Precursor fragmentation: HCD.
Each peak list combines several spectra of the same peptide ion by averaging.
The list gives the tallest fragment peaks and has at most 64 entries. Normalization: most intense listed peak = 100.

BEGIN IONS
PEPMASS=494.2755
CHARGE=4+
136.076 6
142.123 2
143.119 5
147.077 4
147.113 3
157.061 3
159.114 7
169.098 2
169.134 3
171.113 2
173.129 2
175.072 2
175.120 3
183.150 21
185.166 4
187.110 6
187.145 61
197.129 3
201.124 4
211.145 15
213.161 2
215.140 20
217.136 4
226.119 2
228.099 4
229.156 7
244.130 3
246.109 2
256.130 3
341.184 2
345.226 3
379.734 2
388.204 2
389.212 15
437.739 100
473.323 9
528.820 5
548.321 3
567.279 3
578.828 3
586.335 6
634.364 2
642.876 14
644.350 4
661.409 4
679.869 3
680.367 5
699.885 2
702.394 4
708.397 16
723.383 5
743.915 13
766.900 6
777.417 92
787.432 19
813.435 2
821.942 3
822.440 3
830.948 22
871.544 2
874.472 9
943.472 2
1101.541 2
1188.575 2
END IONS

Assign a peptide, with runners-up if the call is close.
- TLVSSAMIDRVVNDLGRK | 99%

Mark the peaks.
147.113 → y1
473.323 → y4
702.394 → y6
528.820 → y9(2+)
586.335 → y10(2+)
642.876 → y11(2+)
708.397 → y12(2+)
743.915 → y13(2+)
787.432 → y14(2+)
830.948 → y15(2+)
215.140 → b2
634.364 → y11-17(2+)
699.885 → y12-17(2+)
821.942 → y15-18(2+)
822.440 → y15-17(2+)
197.129 → b2-18
187.145 → a2
228.099 → internal-SSA-18
246.109 → internal-SSA